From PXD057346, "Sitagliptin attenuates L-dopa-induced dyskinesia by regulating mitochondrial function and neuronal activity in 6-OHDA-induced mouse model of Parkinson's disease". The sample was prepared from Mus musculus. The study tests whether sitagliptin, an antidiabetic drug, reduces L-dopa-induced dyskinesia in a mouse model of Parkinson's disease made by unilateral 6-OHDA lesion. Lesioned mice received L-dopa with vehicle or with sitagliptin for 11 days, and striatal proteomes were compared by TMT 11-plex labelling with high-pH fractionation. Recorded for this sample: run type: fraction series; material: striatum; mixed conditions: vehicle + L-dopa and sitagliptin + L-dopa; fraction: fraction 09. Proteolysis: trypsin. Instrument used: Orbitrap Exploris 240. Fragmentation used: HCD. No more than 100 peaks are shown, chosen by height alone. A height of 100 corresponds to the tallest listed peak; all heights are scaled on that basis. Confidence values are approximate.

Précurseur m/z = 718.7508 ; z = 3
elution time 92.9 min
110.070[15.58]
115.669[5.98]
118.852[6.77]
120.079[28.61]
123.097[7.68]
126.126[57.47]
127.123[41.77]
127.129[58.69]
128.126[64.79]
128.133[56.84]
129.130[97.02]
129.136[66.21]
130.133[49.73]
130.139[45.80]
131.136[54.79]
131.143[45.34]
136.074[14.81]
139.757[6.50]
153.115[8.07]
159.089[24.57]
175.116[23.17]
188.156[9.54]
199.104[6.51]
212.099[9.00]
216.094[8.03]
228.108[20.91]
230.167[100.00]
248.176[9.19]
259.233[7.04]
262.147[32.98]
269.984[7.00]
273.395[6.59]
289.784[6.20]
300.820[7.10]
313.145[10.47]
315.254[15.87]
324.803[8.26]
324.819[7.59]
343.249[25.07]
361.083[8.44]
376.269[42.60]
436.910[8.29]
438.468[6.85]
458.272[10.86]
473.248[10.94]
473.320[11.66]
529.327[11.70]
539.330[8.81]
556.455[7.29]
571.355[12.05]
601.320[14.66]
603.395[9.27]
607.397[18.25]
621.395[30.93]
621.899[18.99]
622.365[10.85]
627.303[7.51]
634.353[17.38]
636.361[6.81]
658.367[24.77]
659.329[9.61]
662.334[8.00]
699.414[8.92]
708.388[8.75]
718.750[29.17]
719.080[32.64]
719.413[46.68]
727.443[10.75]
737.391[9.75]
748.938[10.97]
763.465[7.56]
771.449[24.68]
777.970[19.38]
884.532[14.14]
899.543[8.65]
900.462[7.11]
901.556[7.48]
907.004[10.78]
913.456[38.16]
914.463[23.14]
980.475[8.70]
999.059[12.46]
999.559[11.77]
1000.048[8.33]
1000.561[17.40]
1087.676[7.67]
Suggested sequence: [TMT6plex]-LWELLK[TMT6plex]PNTPLESR (confidence 0.99)
Elemental formula: C94[13C]8H166N22[15N]2O26 | Precursor mass error: -14.3 ppm | Bond coverage: 9 of 13 | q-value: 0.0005 | Protein match: ELMO domain-containing protein 1 (Elmod1, Q3V1U8) | Protein's organism: Mus musculus | Measured neutral mass: 2153.231 Da | Order not fixed by the main ion series: P7-T9, P10-E12
Assigned peaks: 126.126 reporter, 127.123 reporter, 127.129 reporter, 128.126 reporter, 128.133 reporter, 129.130 reporter, 129.136 reporter, 130.133 reporter, 130.139 reporter, 131.136 reporter, 131.143 reporter, 159.089 imm(W), 175.116 y1, 230.167 whole tag, 262.147 y2, 313.145 PNT internal, 315.254 a1, 343.249 b1, 529.327 b2, 601.320 y5, 621.395 b6 2+, 621.899 b6 2+ 13C, 658.367 b3, 718.750 precursor 3+, 719.080 precursor 3+ 13C, 719.413 precursor 3+ 13C2, 748.938 y11 2+, 771.449 b4, 884.532 b5, 913.456 y8, 914.463 y8 13C